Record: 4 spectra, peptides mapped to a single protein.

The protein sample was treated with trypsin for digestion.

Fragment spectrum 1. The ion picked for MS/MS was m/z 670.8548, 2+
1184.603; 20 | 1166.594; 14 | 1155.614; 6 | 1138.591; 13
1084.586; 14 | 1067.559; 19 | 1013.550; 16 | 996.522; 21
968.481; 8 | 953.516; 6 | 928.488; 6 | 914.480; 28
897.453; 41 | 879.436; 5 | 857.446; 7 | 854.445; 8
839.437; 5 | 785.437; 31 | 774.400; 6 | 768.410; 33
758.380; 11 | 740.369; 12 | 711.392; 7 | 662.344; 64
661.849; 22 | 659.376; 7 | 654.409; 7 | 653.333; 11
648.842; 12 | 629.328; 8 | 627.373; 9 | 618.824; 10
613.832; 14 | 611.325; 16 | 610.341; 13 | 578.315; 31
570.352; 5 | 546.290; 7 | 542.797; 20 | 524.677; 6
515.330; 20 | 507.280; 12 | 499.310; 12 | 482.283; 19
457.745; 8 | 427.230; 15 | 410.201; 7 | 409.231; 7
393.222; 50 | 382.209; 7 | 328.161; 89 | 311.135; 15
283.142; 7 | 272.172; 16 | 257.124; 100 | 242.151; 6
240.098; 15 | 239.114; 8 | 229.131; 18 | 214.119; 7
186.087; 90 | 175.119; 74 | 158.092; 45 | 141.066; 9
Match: NAAAVEGTGAPARR - confident, 99%
Labelled peaks: b3 at 257.124 | b2 at 186.087 | b4 at 328.161 | y1 at 175.119 | p-NH3++ at 662.344 | y8++ at 393.222 | a2 at 158.092 | y9-NH3 at 897.453 | y8-NH3 at 768.410 | y8 at 785.437 | y12++ at 578.315 | y9 at 914.480 | p-H2O++ at 661.849 | y10-NH3 at 996.522 | y11++ at 542.797 | y11-NH3 at 1067.559 | y4-NH3 at 482.283 | a3 at 229.131 | y10 at 1013.550 | b4-NH3 at 311.135 | b3-NH3 at 240.098 | b5 at 427.230 | y13++ at 613.832 | b13 at 1166.594 | y11 at 1084.586 | y6-NH3 at 610.341 | y12-NH3 at 1138.591 | y4 at 499.310 | y10++ at 507.280 | y6 at 627.373 | y9++ at 457.745 | b3-H2O at 239.114 | b5-NH3 at 410.201 | AAA internal at 214.119 | y7-NH3 at 711.392 | AAV internal at 242.151 | y12 at 1155.614 | y5 at 570.352

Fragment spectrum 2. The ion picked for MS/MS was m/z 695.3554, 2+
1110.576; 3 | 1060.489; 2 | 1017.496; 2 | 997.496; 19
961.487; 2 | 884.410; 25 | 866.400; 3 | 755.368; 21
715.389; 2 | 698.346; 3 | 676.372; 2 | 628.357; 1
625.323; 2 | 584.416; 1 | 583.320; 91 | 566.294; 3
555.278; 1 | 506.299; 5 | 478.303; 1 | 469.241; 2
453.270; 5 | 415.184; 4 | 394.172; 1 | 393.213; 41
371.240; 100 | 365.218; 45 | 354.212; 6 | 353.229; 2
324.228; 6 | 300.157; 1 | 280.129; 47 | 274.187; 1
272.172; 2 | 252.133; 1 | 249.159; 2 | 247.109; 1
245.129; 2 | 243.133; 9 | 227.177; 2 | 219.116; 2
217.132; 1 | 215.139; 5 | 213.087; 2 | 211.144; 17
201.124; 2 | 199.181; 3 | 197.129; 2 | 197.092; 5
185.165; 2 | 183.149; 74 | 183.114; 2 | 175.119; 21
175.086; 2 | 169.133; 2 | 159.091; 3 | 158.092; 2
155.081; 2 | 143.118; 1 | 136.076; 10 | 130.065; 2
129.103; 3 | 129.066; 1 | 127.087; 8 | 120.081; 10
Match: (-17.03)-QAPILEGDPDPVR - confident, 99%
Labelled peaks: y3 at 371.240 | y5 at 583.320 | PI-CO internal at 183.149 | b3 at 280.129 | a4 at 365.218 | b4 at 393.213 | y8 at 884.410 | y7 at 755.368 | y1 at 175.119 | y9 at 997.496 | PI internal at 211.144 | LE internal at 243.133 | y3-NH3 at 354.212 | PIL internal at 324.228 | LE-CO internal at 215.139 | b5 at 506.299 | PILE internal at 453.270 | LEGD internal at 415.184 | y5-NH3 at 566.294 | y10 at 1110.576 | IL-CO internal at 199.181 | y6 at 698.346 | y8-H2O at 866.400 | PV internal at 197.129 | PV-CO internal at 169.133 | a2 at 155.081 | DP internal at 213.087 | y3-H2O at 353.229 | PILEGD internal at 625.323 | y1-NH3 at 158.092 | y4-NH3 at 469.241 | IL internal at 227.177 | LEG internal at 300.157 | a3 at 252.133 | y2 at 274.187 | a5 at 478.303

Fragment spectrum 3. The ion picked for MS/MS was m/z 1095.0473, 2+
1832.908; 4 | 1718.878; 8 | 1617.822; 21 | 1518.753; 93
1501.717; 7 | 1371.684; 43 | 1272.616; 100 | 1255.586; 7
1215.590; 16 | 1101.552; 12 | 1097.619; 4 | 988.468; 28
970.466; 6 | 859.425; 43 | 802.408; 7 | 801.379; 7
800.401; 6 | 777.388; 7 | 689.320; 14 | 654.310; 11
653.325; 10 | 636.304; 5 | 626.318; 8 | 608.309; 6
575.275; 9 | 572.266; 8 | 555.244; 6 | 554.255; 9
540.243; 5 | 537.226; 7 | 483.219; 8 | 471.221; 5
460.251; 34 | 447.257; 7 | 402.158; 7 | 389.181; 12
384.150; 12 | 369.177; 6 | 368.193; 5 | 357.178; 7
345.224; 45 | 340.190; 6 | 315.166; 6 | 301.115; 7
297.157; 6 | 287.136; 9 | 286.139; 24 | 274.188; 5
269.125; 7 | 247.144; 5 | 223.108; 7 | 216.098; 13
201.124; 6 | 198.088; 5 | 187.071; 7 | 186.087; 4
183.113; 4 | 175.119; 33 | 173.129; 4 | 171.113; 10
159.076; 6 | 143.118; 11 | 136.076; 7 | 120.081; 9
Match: GLDANTVFVGNIEGLNDDAVR - confident, 99%
Labelled peaks: y12 at 1272.616 | y14 at 1518.753 | y3 at 345.224 | y13 at 1371.684 | y8 at 859.425 | y4 at 460.251 | y1 at 175.119 | y9 at 988.468 | b3 at 286.139 | y15 at 1617.822 | y11 at 1215.590 | y6 at 689.320 | NT internal at 216.098 | y10 at 1101.552 | b7-NH3 at 654.310 | a2 at 143.118 | b2 at 171.113 | b7-H2O at 653.325 | b6-H2O at 554.255 | imm(F) at 120.081 | y5 at 575.275 | ANT internal at 287.136 | y16 at 1718.878 | b6 at 572.266 | y14-NH3 at 1501.717 | ANT-H2O internal at 269.125 | DA internal at 187.071 | y12-NH3 at 1255.586 | DAN internal at 301.115 | b4 at 357.178 | DANT internal at 402.158 | TVFV internal at 447.257 | b8-NH3 at 801.379 | y7 at 802.408 | NTV-H2O internal at 297.157 | NTV internal at 315.166 | y9-H2O at 970.466 | b6-NH3 at 555.244 | TV internal at 201.124 | DA-CO internal at 159.076 | VF internal at 247.144 | b5 at 471.221 | NT-H2O internal at 198.088 | y2 at 274.188 | TV-H2O internal at 183.113 | AN internal at 186.087 | TV-CO internal at 173.129 | y17 at 1832.908

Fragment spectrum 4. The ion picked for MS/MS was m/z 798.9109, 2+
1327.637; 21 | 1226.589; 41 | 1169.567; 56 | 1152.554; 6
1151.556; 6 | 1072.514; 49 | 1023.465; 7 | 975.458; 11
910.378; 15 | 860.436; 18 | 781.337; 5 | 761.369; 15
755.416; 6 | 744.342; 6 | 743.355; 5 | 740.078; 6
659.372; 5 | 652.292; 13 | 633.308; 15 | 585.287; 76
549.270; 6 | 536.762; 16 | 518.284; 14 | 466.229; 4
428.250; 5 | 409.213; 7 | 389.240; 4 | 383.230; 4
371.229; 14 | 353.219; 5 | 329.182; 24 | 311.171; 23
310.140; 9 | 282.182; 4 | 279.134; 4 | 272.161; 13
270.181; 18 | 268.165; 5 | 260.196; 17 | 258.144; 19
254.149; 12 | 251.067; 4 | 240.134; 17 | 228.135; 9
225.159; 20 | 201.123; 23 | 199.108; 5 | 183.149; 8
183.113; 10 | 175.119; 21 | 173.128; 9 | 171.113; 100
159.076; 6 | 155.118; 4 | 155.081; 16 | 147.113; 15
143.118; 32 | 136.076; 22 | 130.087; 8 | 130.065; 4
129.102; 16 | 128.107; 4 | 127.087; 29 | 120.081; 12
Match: VAVTGPPDVQDEELK - confident, 99%
Labelled peaks: b2 at 171.113 | y10++ at 585.287 | y10 at 1169.567 | y9 at 1072.514 | y11 at 1226.589 | a2 at 143.118 | GP-CO internal at 127.087 | AVTG internal at 329.182 | VT internal at 201.123 | y12 at 1327.637 | VTG internal at 258.144 | y7 at 860.436 | b3 at 270.181 | VTG-H2O internal at 240.134 | y2 at 260.196 | y1-H2O at 129.102 | y9++ at 536.762 | GP internal at 155.081 | y6 at 761.369 | y1 at 147.113 | y5 at 633.308 | y4 at 518.284 | b4 at 371.229 | PPDVQD internal at 652.292 | AVT internal at 272.161 | AVT-H2O internal at 254.149 | y8 at 975.458 | VT-H2O internal at 183.113 | PPD internal at 310.140 | VT-CO internal at 173.128 | VQ internal at 228.135 | y1-NH3 at 130.087 | y10-H2O iso1 at 1152.554 | y6-NH3 at 744.342 | y10-H2O at 1151.556 | TG internal at 159.076 | b5 at 428.250 | b4-H2O at 353.219 | y6-H2O at 743.355 | y3 at 389.240

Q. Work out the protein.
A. RRM domain-containing protein (PTSG_03055, F2U446, Salpingoeca rosetta).

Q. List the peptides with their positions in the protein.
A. QAPILEGDPDPVR (199-211), VAVTGPPDVQDEELK (212-226), NAAAVEGTGAPARR (287-300), GLDANTVFVGNIEGLNDDAVR (313-333).

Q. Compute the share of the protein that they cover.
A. Together they cover 63 out of 471 residues (13%).